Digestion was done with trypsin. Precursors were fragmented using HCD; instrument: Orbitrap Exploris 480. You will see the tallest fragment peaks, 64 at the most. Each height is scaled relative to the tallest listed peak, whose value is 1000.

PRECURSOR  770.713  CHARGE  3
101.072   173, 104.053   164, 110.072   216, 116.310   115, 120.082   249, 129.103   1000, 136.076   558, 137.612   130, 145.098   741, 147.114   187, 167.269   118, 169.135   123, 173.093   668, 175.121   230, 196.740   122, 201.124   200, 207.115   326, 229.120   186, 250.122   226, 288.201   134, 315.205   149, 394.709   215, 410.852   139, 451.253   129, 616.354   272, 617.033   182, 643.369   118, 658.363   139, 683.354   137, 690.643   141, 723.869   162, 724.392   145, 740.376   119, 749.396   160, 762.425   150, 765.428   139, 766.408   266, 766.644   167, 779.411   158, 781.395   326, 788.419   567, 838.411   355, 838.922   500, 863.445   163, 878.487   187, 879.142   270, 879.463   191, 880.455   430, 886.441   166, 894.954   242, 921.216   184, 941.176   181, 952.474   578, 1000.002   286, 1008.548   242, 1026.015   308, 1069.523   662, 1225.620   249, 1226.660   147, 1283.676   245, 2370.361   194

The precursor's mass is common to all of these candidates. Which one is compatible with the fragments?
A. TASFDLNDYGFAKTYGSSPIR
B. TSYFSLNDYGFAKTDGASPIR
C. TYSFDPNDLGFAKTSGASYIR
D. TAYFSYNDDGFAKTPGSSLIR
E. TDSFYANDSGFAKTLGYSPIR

Answer: A
Totals of matched b and y ions: 15 for A, 2 for B, 2 for C, 4 for D and 2 for E.

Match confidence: firm
Ions assigned: 145.098 a2+ | 173.093 b2+ | 1069.523 y19++ | 952.474 y17++ | 136.076 immonium Y | 880.455 y8+ | 838.411 y15++ | 781.395 y14++ | 1026.015 y18++ | 120.082 immonium F | 1283.676 y12+ | 894.954 y16++ | 1008.548 y9+ | 175.121 y1+ | 201.124 int(DL-CO) | 229.120 int(DL) | 886.441 y16-NH3++ | 723.869 y13++ | 779.411 y7+ | 1226.660 y11+ | 288.201 y2+